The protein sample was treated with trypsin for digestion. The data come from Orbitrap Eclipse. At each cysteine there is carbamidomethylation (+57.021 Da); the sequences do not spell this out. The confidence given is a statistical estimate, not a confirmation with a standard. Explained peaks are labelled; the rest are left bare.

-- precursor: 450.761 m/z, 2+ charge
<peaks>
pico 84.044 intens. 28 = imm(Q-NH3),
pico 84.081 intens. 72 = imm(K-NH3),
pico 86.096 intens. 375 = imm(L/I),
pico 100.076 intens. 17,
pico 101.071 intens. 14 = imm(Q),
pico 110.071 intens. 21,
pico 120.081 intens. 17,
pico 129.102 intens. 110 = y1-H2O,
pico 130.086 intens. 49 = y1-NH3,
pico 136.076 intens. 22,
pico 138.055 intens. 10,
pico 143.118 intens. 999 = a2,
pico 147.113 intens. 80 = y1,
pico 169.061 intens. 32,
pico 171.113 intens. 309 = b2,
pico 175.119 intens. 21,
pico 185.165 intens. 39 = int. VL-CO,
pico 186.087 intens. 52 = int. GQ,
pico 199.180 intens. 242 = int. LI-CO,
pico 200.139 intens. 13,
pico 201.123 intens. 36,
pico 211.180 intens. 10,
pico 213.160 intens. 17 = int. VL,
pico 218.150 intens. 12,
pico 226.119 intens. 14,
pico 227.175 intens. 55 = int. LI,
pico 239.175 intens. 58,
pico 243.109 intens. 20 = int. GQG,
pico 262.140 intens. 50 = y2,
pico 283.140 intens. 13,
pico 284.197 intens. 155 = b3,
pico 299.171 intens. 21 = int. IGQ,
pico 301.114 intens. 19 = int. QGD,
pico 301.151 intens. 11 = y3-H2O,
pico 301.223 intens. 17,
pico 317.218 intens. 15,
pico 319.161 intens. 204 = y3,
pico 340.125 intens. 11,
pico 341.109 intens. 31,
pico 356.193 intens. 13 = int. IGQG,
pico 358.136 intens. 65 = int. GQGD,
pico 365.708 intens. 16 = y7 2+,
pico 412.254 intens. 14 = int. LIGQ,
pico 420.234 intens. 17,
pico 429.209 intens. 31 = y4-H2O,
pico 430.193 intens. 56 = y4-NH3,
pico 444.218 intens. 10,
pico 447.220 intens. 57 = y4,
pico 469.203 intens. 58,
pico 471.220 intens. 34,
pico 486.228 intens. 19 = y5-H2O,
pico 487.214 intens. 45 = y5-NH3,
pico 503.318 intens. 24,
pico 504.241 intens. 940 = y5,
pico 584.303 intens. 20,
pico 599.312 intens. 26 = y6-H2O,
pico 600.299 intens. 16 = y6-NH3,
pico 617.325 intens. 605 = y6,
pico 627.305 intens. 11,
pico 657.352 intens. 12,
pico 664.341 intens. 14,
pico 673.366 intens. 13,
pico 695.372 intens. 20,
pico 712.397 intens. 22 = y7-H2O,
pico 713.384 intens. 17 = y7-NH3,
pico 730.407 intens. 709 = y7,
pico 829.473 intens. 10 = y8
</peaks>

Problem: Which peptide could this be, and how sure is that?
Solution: AVLIGQGDK [0.99]

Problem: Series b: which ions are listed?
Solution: b2 and b3.

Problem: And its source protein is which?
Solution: NAD(P)-binding domain-containing protein (KIW84_022209, A0A9D4YBX7, Pisum sativum), residues 265 to 273.

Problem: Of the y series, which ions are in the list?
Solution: y1, y2, y3, y4, y5, y6, y7 and y8.

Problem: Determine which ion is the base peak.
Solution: m/z 143.118 is due to a2, that is, the first 2 residues (AV), charge 1+, minus CO.